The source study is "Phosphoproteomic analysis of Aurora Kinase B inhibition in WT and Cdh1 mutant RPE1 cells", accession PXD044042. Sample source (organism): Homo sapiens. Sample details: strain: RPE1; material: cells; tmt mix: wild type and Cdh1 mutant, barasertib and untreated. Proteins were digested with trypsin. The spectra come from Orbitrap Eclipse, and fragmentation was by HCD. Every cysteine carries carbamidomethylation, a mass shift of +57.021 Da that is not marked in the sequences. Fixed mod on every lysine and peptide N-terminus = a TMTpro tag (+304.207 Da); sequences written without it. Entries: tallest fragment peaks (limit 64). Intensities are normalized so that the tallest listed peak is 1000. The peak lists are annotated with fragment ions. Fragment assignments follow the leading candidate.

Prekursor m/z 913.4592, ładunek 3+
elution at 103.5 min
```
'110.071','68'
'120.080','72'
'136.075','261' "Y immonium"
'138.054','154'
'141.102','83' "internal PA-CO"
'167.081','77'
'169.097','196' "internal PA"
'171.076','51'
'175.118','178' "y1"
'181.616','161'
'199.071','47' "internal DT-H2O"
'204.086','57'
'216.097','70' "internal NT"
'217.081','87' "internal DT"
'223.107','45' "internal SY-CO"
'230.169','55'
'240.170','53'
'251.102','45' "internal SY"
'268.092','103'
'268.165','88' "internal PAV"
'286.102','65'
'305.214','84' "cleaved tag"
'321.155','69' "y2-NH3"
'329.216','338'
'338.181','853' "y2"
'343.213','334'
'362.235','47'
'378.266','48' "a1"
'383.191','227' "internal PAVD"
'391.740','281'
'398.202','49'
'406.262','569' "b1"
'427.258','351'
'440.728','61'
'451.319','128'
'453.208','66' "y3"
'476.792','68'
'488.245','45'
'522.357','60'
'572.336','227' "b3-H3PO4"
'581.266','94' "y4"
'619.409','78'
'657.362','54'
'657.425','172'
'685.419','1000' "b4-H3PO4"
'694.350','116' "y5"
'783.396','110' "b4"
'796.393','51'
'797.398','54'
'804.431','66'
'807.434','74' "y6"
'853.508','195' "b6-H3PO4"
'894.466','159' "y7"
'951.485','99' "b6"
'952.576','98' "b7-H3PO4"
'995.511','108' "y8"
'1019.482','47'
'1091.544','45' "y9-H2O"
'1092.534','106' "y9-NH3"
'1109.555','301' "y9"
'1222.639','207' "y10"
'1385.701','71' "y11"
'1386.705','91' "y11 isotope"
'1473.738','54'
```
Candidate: TPS[+79.9663]LPAVDTSYINTSLIQDYR
Conf.: very high
Mods: phosphorylation on S3
Share of listed intensity explained: 65%
Backbone bonds with an ion: 14 of 20
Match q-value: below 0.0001
Protein: E3 SUMO-protein ligase PIAS1 (PIAS1, O75925)
Taxon: Homo sapiens
Measured neutral mass: 2737.356 Da
Order not shown by the fragments: P2-L4, P5-A6, V7-S10